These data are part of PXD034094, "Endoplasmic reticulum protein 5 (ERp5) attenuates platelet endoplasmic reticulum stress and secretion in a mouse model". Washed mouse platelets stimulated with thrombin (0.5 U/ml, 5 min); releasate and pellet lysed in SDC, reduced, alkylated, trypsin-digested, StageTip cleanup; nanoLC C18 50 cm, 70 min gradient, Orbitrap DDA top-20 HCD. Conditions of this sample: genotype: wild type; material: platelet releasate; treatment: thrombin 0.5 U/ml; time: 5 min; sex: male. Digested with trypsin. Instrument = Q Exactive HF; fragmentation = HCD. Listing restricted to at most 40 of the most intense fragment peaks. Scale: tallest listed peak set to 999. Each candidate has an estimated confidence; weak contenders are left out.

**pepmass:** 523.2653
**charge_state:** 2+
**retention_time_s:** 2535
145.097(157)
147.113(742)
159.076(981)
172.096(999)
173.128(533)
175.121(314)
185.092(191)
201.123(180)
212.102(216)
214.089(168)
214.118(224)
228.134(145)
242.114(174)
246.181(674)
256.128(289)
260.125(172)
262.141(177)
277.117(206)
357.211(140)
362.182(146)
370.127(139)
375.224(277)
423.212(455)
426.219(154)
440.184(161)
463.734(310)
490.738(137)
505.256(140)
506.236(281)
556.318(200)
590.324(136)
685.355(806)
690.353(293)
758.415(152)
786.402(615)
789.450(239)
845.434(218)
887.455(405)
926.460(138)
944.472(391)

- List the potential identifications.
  {"TGTTYFEVK": "99%"}

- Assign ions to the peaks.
  y1 (147.113), b2 (159.076), b3-18 (242.114), y2 (246.181), b3 (260.125), int(FE) (277.117), y3-18 (357.211), y3 (375.224), int(YFE) (440.184), y8-18^2 (463.734), y5 (685.355), y6 (786.402), y7 (887.455), y8-18 (926.460), y8 (944.472)

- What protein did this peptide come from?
  Expressed sequence AI182371 (AI182371, A2AS37), residues 220 to 228.

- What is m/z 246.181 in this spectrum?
  The peak at m/z 246.181 belongs to y2, i.e. the last 2 residues (VK), charge 1+.

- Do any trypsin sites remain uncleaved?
  No missed cleavages.